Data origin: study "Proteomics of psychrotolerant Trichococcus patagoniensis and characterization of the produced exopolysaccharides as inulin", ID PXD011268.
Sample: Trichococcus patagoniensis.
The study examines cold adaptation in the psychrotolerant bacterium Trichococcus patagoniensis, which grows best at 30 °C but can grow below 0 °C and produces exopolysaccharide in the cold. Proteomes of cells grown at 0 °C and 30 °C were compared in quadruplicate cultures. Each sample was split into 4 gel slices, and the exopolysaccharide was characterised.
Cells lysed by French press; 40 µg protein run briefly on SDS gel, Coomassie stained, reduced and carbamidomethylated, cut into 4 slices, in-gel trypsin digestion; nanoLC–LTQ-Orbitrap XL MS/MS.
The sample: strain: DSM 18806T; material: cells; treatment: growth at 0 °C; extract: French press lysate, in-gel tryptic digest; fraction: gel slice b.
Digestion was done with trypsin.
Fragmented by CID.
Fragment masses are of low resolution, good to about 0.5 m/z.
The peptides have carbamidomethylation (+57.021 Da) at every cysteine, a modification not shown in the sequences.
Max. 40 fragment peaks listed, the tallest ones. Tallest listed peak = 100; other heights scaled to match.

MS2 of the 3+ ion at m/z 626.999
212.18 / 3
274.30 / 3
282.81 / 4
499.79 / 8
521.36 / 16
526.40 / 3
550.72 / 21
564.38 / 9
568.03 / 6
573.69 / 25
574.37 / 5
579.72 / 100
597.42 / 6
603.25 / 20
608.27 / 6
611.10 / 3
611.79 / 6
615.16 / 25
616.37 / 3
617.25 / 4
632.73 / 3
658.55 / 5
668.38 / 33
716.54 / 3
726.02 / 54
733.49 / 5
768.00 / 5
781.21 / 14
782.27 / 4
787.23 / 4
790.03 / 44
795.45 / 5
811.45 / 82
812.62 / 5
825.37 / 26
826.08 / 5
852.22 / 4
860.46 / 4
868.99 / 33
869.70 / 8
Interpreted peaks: 212.18: b3-18, 499.79: y9^2, 550.72: y15^3, 564.38: y10^2, 573.69: y16-18^3, 579.72: y16^3, 603.25: y17^3 or b12-17^2, 615.16: b7, 658.55: y6, 668.38: y12^2, 726.02: y13^2, 781.21: y14-18^2, 790.03: y14^2, 825.37: y15^2, 868.99: y16^2
Top candidate: AASAQDAHEAIRPSSVLR 0.99
Modifications: none
Formula: C78H131N27O27
Calculated mass: 1877.9708 Da
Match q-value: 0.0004
Protein: DNA topoisomerase 1 (topA, A0A2T5IKX9)
Position in protein: 338-355
Taxon: Trichococcus patagoniensis
Order not shown by the fragments: A10-R12, P13-R18